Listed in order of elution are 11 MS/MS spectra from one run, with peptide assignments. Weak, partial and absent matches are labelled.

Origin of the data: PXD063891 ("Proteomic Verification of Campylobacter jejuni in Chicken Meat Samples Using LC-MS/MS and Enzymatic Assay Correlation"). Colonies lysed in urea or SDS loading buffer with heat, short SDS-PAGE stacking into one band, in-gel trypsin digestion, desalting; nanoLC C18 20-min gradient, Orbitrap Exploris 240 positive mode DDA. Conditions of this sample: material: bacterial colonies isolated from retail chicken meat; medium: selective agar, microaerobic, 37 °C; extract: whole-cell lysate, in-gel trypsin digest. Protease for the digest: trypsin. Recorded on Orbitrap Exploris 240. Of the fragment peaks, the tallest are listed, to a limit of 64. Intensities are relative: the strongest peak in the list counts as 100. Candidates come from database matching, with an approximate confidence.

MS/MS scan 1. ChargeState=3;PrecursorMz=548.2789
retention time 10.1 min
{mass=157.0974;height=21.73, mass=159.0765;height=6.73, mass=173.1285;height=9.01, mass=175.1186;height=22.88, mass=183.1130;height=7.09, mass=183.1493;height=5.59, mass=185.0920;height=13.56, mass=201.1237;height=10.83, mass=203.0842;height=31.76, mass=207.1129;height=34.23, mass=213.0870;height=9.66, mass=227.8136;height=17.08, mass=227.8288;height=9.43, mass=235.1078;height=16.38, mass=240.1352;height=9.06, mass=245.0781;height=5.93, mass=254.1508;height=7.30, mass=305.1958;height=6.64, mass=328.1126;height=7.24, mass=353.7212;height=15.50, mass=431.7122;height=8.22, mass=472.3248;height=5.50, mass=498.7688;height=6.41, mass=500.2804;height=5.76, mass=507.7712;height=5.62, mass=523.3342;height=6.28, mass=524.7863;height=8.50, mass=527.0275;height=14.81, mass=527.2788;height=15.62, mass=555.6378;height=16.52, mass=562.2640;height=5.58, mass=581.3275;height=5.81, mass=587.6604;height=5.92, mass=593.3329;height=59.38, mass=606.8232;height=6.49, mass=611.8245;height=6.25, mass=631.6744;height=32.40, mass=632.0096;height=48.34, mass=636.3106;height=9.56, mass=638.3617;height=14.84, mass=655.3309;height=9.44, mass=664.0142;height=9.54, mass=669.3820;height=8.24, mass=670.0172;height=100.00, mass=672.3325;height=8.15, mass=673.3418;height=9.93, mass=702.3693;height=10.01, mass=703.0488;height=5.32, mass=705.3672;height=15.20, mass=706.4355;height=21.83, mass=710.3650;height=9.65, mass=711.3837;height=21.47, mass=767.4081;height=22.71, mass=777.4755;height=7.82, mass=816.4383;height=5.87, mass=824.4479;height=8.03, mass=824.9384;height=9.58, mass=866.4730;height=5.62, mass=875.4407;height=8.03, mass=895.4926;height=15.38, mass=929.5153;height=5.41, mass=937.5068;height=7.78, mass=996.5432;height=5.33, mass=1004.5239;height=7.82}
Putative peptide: AYVSAFGFKGPDQQK, 85%
Calculated mass: 1641.8151 Da
Precursor mass error: -0.1 ppm
Interpreted peaks: 207.1129 is a2, 235.1078 is b2, 655.3309 is y12^2+, 672.3325 is y6, 1004.5239 is y9

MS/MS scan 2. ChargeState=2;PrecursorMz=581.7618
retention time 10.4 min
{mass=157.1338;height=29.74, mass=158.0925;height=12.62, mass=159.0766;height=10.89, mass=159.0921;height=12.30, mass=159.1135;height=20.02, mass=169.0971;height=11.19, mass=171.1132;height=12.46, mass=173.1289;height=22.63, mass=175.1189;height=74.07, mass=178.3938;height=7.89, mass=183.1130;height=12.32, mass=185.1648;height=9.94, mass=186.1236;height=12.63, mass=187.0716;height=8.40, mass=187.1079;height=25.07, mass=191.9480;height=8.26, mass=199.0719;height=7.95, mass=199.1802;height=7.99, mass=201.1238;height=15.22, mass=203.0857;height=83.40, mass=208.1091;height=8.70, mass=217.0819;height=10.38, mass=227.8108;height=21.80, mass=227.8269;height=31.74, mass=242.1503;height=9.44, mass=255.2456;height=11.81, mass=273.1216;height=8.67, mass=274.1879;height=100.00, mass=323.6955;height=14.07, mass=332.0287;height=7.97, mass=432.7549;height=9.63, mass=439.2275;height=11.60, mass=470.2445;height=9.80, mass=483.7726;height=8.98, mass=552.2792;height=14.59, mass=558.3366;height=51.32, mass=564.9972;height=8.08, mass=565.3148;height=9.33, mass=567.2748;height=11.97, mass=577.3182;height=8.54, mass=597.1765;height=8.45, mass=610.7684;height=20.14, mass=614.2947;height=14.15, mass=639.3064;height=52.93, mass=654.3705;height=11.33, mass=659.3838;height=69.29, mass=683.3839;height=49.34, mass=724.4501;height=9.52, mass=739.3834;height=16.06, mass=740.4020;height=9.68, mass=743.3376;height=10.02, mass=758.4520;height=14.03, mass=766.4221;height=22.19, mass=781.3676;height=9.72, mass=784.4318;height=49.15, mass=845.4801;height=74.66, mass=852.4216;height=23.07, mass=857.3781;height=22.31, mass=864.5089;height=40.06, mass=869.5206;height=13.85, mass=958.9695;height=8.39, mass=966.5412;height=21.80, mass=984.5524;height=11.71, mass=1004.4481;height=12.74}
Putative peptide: SAFNEEYFR, 90%
Calculated mass: 1161.5091 Da
Precursor mass error: -0.0 ppm
Interpreted peaks: 158.0925 is y1-NH3, 159.0766 is b2, 175.1189 is y1, 614.2947 is y4, 743.3376 is y5, 857.3781 is y6, 1004.4481 is y7

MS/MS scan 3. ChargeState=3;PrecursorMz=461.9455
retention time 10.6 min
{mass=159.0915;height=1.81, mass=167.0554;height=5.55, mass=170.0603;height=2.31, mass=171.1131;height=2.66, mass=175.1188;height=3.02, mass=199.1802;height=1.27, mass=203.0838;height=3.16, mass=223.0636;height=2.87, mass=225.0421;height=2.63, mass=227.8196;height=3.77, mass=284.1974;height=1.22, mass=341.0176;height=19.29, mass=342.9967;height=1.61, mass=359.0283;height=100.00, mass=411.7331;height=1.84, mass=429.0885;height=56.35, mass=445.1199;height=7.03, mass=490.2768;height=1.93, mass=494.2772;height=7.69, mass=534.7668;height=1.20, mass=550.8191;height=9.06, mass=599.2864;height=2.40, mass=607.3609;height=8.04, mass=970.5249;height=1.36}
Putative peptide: AVILGGNRIPFAR, 90%
Calculated mass: 1382.8147 Da
Precursor mass error: +0.0 ppm
Interpreted peaks: 171.1131 is b2, 175.1188 is y1, 284.1974 is b3, 490.2768 is y4, 494.2772 is y9^2+, 550.8191 is y10^2+, 607.3609 is y11^2+, 970.5249 is y9-NH3

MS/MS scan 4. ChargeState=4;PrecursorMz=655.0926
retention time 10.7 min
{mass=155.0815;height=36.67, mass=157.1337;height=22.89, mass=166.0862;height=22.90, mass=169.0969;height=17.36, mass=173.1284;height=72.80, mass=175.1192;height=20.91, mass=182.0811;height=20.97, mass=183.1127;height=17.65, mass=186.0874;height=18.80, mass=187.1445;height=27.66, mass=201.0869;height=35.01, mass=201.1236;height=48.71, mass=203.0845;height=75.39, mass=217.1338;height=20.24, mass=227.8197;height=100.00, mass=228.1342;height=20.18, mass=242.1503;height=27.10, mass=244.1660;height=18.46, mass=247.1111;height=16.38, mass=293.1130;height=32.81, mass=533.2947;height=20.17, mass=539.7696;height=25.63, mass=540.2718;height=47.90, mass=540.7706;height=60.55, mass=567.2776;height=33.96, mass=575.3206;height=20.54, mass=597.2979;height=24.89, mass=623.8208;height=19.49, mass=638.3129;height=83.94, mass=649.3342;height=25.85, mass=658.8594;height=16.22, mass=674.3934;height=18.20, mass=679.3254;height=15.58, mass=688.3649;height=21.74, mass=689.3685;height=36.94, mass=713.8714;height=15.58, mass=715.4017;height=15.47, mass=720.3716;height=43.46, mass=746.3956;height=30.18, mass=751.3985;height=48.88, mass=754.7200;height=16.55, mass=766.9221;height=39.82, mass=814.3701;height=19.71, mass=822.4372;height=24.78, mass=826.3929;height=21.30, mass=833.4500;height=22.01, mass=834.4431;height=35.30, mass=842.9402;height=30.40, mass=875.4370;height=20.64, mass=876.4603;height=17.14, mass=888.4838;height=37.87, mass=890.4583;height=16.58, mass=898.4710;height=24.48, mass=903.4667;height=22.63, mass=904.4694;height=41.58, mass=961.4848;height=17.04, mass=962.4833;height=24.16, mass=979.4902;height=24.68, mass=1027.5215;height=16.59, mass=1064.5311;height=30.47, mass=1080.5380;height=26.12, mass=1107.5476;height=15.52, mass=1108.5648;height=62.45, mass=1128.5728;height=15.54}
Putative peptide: IQGGIEKAEKVQAEADQALAEYQK, 90%
Calculated mass: 2616.3395 Da
Precursor mass error: +0.7 ppm
Interpreted peaks: 242.1503 is b2, 567.2776 is y4, 638.3129 is y5, 751.3985 is y6, 754.7200 is y20^3+, 822.4372 is y7, 834.4431 is b16^2+, 898.4710 is b17^2+

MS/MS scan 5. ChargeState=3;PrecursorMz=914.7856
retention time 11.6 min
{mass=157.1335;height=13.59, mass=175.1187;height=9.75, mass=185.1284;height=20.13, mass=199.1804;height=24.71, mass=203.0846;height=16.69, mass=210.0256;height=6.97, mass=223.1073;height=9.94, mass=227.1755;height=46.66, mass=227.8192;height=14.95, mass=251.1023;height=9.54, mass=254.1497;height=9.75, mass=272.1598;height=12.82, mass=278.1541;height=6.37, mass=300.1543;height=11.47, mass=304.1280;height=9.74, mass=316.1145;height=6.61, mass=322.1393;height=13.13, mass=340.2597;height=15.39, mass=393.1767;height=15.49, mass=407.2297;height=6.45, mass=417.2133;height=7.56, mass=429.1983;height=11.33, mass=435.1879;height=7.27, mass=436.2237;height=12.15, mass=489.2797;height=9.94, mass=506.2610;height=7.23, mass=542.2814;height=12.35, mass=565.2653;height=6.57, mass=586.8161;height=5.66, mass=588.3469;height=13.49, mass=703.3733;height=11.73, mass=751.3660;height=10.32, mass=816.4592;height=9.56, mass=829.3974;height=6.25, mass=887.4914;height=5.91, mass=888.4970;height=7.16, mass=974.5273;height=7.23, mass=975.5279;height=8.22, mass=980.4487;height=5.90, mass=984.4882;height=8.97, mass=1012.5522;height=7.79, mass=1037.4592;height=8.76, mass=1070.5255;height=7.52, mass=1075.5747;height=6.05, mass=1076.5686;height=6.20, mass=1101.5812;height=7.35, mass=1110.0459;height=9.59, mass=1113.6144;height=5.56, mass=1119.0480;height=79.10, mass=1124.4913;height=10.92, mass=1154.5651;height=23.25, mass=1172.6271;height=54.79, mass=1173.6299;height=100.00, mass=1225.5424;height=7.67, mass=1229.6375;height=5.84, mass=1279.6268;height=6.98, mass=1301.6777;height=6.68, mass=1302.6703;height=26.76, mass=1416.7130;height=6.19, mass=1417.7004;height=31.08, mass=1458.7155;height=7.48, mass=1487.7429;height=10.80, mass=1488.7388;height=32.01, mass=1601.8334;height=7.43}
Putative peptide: LASYAPGDLNRVFLTSGGGDSVESAMK, 99%
Calculated mass: 2741.3330 Da
Precursor mass error: +0.7 ppm
Interpreted peaks: 157.1335 is a2, 185.1284 is b2, 254.1497 is b3-H2O, 272.1598 is b3, 278.1541 is y2, 304.1280 is ASY-H2O internal, 322.1393 is ASY internal, 393.1767 is ASYA internal, 417.2133 is b4-H2O, 436.2237 is y4, 506.2610 is b5, 565.2653 is y5, 751.3660 is y7, 984.4882 is y19^2+, 1037.4592 is y11, 1070.5255 is y21^2+, 1110.0459 is y22-H2O^2+, 1119.0480 is y22^2+, 1124.4913 is y12, 1154.5651 is y23^2+, 1225.5424 is y13, 1279.6268 is y25^2+, 1601.8334 is b15-NH3

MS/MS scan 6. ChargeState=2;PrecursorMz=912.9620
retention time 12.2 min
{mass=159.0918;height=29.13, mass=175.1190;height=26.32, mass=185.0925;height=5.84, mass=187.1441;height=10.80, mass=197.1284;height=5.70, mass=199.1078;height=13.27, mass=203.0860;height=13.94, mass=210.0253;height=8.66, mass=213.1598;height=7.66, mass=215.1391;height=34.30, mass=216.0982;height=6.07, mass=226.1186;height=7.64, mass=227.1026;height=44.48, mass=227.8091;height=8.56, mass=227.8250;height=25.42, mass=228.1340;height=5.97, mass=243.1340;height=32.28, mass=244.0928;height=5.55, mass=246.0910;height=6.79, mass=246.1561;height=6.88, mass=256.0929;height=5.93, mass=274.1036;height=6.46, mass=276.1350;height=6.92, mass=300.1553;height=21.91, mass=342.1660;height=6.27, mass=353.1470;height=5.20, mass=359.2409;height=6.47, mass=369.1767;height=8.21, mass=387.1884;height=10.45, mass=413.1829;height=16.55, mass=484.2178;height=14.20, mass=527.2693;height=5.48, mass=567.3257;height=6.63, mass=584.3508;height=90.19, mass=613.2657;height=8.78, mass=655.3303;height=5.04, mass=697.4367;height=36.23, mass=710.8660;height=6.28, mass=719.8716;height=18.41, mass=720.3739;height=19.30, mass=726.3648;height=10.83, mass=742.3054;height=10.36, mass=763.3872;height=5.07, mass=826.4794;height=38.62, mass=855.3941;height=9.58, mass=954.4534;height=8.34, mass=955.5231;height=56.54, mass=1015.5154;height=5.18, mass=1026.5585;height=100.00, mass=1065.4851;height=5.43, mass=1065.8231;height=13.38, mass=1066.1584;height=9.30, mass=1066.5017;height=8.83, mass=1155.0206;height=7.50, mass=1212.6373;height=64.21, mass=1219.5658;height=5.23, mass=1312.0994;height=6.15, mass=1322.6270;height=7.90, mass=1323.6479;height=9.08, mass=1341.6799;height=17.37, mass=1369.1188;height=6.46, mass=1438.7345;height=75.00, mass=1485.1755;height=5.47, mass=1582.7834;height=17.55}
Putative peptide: IEGSPEWAEELPQLAR, 99%
Calculated mass: 1823.9054 Da
Precursor mass error: +2.2 ppm
Interpreted peaks: 159.0918 is immonium W, 175.1190 is y1, 185.0925 is SP internal, 199.1078 is PE-CO internal, 215.1391 is a2, 226.1186 is PQ internal, 227.1026 is PE internal, 243.1340 is b2, 246.1561 is y2, 256.0929 is EGS-H2O internal, 274.1036 is EGS internal, 300.1553 is b3, 359.2409 is y3, 369.1767 is b4-H2O, 387.1884 is b4, 413.1829 is PEW internal, 484.2178 is PEWA internal, 567.3257 is y5-NH3, 584.3508 is y5, 613.2657 is PEWAE internal, 697.4367 is y6, 710.8660 is y12-H2O^2+, 719.8716 is y12^2+, 720.3739 is y12^2+ iso1, 742.3054 is PEWAEE internal, 763.3872 is y13^2+, 826.4794 is y7, 955.5231 is y8, 1026.5585 is y9, 1212.6373 is y10, 1341.6799 is y11, 1438.7345 is y12, 1582.7834 is y14

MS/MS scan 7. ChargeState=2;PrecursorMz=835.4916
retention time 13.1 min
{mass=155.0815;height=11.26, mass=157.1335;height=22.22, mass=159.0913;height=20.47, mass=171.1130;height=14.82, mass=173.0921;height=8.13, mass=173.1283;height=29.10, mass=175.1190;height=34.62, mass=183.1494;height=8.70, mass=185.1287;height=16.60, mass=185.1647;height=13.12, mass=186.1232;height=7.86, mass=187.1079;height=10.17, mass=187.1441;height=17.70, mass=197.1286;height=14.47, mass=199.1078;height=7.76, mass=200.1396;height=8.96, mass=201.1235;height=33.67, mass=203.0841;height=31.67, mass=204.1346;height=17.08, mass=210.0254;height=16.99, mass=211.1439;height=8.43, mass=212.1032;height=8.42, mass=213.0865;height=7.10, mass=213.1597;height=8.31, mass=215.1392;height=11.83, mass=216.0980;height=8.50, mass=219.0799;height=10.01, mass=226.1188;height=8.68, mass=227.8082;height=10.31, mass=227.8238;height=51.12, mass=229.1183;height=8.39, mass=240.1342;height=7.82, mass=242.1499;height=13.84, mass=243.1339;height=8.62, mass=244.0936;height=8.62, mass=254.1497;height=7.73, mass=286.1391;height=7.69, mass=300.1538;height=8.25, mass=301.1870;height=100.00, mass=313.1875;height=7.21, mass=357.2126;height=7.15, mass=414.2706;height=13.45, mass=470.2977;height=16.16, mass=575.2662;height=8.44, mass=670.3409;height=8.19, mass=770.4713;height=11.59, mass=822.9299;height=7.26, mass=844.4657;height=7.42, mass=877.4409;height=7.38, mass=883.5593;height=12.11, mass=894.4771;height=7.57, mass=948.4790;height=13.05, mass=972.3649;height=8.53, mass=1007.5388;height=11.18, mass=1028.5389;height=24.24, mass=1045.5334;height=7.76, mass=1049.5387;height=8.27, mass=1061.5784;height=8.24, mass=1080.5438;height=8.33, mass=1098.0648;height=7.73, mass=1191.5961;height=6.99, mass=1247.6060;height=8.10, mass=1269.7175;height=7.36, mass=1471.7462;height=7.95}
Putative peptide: SLSTADLVIGSVLIPGK, 90%
Calculated mass: 1668.9662 Da
Precursor mass error: +1.5 ppm
Interpreted peaks: 173.1283 is a2, 186.1232 is y2-H2O, 187.1079 is y2-NH3, 201.1235 is b2, 204.1346 is y2, 300.1538 is ADL internal, 301.1870 is y3, 357.2126 is VIGS internal, 414.2706 is y4, 575.2662 is b6, 670.3409 is b7-H2O, 770.4713 is y8, 883.5593 is y9

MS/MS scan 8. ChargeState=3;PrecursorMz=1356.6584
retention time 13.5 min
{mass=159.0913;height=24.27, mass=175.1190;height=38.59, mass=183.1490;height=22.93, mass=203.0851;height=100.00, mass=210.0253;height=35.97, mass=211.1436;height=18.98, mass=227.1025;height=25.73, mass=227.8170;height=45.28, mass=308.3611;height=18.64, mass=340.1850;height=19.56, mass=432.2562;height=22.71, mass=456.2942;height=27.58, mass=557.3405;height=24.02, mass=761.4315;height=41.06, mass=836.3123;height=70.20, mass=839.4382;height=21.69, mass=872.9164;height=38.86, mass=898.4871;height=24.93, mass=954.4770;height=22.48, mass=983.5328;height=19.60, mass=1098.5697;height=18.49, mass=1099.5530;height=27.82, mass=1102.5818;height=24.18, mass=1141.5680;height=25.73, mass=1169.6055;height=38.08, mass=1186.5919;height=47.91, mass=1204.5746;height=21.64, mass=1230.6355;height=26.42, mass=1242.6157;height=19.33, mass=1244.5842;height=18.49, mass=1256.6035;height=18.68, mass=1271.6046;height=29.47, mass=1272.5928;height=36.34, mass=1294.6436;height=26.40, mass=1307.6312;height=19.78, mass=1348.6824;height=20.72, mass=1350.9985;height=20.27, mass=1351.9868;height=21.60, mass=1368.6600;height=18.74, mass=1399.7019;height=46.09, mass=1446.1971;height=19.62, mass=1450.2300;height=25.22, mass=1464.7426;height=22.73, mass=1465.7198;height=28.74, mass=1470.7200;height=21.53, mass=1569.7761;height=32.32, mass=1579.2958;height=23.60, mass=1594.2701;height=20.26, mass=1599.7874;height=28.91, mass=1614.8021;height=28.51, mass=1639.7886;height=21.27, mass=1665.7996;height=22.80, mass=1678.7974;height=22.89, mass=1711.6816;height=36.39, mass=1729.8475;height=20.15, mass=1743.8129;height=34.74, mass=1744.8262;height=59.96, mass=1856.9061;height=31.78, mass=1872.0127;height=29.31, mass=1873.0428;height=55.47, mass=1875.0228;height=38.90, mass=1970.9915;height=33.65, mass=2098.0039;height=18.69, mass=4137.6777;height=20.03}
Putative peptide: LPEPATMTAGNSTPLTDGASSVLLGSEDWAAEHGFTPLAR, 90%
Calculated mass: 4066.9582 Da
Precursor mass error: -1.2 ppm
Interpreted peaks: 159.0913 is immonium W, 175.1190 is y1, 183.1490 is a2, 211.1436 is b2, 340.1850 is b3, 456.2942 is y4, 557.3405 is y5, 761.4315 is y7, 898.4871 is y8, 1098.5697 is y10, 1169.6055 is y11, 1271.6046 is b13, 1350.9985 is p-NH3^3+, 1368.6600 is b14, 1470.7200 is y13, 1569.7761 is y31-H2O^2+, 1743.8129 is y16, 1744.8262 is y16 iso1, 1856.9061 is y17

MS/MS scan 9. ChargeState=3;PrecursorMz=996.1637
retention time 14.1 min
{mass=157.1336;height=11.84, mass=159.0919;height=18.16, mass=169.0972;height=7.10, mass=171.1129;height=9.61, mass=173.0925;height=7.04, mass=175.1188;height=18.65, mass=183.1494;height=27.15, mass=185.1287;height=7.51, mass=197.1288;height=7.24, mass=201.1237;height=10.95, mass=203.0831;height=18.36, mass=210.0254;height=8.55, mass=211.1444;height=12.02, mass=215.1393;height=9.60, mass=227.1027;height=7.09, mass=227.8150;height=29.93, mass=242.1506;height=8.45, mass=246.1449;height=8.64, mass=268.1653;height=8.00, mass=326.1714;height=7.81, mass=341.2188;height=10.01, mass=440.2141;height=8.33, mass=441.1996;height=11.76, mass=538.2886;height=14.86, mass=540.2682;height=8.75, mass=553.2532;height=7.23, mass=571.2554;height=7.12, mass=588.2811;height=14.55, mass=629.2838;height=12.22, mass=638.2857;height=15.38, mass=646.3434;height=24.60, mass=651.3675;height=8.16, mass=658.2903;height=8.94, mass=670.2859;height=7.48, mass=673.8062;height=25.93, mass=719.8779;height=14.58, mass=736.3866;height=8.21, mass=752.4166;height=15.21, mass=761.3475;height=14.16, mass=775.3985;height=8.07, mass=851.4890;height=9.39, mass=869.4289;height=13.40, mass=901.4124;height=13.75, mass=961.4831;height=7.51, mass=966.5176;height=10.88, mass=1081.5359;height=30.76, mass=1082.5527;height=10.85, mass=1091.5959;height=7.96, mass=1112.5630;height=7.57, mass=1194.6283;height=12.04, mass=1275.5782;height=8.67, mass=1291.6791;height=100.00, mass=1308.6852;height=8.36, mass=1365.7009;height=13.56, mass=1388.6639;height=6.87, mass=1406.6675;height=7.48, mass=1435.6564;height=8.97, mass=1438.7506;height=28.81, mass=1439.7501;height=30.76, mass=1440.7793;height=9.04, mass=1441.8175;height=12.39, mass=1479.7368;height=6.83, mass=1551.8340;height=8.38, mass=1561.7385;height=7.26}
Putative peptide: ATIGNMSPEFGSTAAIFPIDDVTIDYLK, 90%
Calculated mass: 2985.4681 Da
Precursor mass error: +0.4 ppm
Interpreted peaks: 157.1336 is AI-CO internal, 171.1129 is IG internal, 173.0925 is b2, 183.1494 is PI-CO internal, 185.1287 is AI internal, 197.1288 is TI-H2O internal, 201.1237 is VT internal, 211.1444 is PI internal, 215.1393 is TI internal, 227.1027 is PE internal, 268.1653 is b3-H2O, 326.1714 is PID internal, 440.2141 is b5-NH3, 441.1996 is PIDD internal, 538.2886 is y4, 540.2682 is PIDDV internal, 571.2554 is b6-NH3, 588.2811 is b6, 646.3434 is y11^2+, 651.3675 is y5, 658.2903 is b7-NH3, 719.8779 is y12^2+, 752.4166 is y6, 851.4890 is y7, 901.4124 is b9, 966.5176 is y8, 1081.5359 is y9, 1194.6283 is y10, 1275.5782 is b13-H2O, 1291.6791 is y11, 1435.6564 is b15, 1438.7506 is y12, 1439.7501 is y12 iso1, 1551.8340 is y13

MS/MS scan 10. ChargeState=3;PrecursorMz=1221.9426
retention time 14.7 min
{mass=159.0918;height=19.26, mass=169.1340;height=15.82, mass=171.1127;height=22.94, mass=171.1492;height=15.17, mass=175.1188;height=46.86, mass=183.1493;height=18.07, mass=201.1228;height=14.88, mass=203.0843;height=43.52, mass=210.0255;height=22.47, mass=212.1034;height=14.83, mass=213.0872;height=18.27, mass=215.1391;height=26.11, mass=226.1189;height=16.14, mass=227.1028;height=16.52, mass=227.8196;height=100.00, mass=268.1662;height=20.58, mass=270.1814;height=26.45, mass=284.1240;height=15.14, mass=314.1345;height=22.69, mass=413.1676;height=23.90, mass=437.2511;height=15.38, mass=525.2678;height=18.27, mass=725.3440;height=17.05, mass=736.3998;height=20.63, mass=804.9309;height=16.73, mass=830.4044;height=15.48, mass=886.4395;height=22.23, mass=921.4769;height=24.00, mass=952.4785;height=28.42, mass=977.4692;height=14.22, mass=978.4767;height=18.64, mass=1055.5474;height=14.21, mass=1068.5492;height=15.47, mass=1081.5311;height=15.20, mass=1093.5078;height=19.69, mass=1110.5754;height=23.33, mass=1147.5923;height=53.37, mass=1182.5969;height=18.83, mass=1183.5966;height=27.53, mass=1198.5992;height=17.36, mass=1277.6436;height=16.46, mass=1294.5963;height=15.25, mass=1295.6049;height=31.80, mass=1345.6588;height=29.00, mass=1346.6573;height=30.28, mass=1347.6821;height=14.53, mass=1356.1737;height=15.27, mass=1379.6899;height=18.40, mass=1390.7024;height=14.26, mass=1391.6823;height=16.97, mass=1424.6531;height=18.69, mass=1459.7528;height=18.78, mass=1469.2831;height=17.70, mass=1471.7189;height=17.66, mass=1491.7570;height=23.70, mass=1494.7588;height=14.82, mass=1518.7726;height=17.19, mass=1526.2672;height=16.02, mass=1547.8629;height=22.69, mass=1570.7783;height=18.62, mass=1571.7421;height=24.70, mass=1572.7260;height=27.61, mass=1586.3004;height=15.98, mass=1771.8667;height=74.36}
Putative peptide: ANPELAEQVAENLGTELLPTDIYNFANGEIYVR, 90%
Calculated mass: 3662.8104 Da
Precursor mass error: -1.2 ppm
Interpreted peaks: 175.1188 is y1, 314.1345 is PTD internal, 437.2511 is y3, 525.2678 is b5, 725.3440 is b7, 736.3998 is y6, 886.4395 is y15^2+, 921.4769 is y8, 952.4785 is b9, 1068.5492 is y9, 1182.5969 is y10, 1183.5966 is y10 iso1, 1345.6588 is y11, 1346.6573 is y11 iso1, 1347.6821 is y24-H2O^2+, 1379.6899 is b13, 1526.2672 is y27-NH3^2+, 1771.8667 is y15

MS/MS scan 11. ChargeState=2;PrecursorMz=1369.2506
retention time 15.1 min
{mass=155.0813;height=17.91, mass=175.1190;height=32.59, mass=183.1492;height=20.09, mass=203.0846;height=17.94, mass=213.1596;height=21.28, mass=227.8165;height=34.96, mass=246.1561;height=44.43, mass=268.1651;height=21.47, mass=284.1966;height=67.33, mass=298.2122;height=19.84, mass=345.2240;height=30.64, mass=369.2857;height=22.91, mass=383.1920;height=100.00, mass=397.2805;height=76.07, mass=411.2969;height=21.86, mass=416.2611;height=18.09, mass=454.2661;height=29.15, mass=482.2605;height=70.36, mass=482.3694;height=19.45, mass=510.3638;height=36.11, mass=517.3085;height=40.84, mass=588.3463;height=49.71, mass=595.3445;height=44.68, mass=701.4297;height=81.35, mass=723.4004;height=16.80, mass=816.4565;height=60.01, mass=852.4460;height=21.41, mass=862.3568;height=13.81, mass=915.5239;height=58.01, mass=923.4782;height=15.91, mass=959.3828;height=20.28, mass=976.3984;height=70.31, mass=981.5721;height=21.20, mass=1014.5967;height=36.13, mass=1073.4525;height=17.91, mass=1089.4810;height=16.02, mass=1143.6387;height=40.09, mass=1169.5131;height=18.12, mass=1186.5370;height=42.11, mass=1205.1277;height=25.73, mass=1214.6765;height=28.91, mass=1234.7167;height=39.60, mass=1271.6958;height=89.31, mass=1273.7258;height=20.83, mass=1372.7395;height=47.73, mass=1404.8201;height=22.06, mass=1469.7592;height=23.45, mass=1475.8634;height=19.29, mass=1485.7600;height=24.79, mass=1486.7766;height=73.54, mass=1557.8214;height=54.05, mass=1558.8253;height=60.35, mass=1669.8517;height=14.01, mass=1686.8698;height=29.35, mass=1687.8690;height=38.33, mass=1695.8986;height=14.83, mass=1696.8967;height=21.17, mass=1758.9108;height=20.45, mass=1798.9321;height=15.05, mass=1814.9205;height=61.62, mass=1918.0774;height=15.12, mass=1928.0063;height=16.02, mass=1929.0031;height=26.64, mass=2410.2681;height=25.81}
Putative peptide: AFGQGIFVAEEIAGLGPVPIIESGIPR, 60%; alternatively GPKGELSVTIAEPITVSLEDGVVTVAR, 10%
Interpreted peaks, assuming the first: 175.1190 is y1, 981.5721 is y9, 1234.7167 is y12, 1404.8201 is y14, 1475.8634 is y15, 1918.0774 is y19